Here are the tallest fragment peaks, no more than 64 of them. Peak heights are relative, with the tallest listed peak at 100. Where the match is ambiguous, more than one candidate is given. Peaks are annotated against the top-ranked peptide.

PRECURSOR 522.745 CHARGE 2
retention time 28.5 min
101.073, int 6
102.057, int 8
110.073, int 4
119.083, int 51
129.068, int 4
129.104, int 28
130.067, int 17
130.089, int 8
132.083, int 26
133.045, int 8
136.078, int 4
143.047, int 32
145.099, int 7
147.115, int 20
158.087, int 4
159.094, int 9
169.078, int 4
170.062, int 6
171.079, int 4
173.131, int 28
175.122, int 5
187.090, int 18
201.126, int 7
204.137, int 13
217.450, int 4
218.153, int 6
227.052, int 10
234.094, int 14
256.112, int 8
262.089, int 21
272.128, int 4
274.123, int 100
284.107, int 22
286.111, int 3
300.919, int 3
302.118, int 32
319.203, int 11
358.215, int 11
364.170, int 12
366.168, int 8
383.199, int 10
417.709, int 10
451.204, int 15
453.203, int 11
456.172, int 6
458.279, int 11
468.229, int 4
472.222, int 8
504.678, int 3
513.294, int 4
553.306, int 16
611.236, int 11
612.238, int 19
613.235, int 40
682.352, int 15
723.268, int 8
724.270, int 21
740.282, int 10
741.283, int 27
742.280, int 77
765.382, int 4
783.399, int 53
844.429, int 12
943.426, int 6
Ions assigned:
147.115: y(1)
218.153: y(2)
319.203: y(3)
553.306: y(5)
682.352: y(6)
783.399: y(7)
943.426: y(8)
472.222: y(8)++
262.089: b(2)
129.104: y(1)-H2O
130.089: y(1)-NH3
201.126: y(2)-NH3
765.382: y(7)-H2O
383.199: y(7)-H2O++
234.094: a(2)
102.057: E immonium
133.045: C(cam) immonium
Best hit: TC(+57.02)TESFTAK, very strong
Mods: carbamidomethylation on C2; Calculated monoisotopic mass: 1043.4594 Da; Explained intensity: 24%; Bonds covered: 7 of 8; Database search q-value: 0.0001; Protein match: Acyl-CoA thioesterase (ykhA, A0A1D2JWZ4); Location: 6-14; Precursor neutral mass: 1043.475 Da

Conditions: Sample details: material: bacterial cells; medium: meat simulation medium; time: exponential growth phase. Digestion protease: trypsin. Acquisition details: instrument Q Exactive HF-X, fragmentation HCD.